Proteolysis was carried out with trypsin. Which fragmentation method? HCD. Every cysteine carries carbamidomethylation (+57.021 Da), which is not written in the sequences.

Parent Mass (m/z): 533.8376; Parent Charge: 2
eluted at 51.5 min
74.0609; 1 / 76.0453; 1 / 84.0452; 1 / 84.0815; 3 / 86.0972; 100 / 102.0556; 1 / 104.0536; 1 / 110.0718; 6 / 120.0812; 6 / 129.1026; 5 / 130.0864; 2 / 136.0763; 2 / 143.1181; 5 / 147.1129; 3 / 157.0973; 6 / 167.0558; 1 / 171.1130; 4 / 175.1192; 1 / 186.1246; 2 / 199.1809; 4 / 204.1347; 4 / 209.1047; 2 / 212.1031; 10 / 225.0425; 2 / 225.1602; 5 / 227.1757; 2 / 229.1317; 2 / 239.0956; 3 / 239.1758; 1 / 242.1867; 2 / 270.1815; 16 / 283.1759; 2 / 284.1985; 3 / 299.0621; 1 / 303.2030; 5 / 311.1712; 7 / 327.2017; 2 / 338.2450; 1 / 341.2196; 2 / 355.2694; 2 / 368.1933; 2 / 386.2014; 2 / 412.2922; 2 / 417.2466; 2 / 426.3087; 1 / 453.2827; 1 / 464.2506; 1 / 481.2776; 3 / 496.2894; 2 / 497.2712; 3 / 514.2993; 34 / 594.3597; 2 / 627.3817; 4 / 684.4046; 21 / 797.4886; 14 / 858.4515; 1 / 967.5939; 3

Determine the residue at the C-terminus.
Lysine (K)

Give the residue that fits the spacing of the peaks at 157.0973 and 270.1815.
The residue mass of leucine or isoleucine (L/I) is 113.0841, which matches the gap of 113.0842.

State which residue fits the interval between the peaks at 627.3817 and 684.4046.
Observed 57.0229, residue mass 57.0215, matched to glycine (G).

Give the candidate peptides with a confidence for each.
VGILGLPNVGK (confident)

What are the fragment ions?
imm. K-NH3 84.08 | imm. L/I 86.10 | a2+ 129.10 | y1-NH3+ 130.09 | internal-GI-CO 143.12 | y1+ 147.11 | b2+ 157.10 | internal-GI 171.11 | y2-H2O+ 186.12 | internal-IL-CO 199.18 | y2+ 204.13 | internal-PN 212.10 | internal-IL 227.18 | a3+ 242.19 | b3+ 270.18 | internal-GIL 284.20 | y3+ 303.20 | internal-PNV 311.17 | internal-GILG 341.22 | internal-PNVG 368.19 | y4+ 417.25 | y5-NH3+ 497.27 | y5+ 514.30 | y6+ 627.38 | y7+ 684.40 | y8+ 797.49 | y10+ 967.59

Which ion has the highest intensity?
m/z: 86.0972 | Ion: imm. L/I | Description: the immonium ion of leucine or isoleucine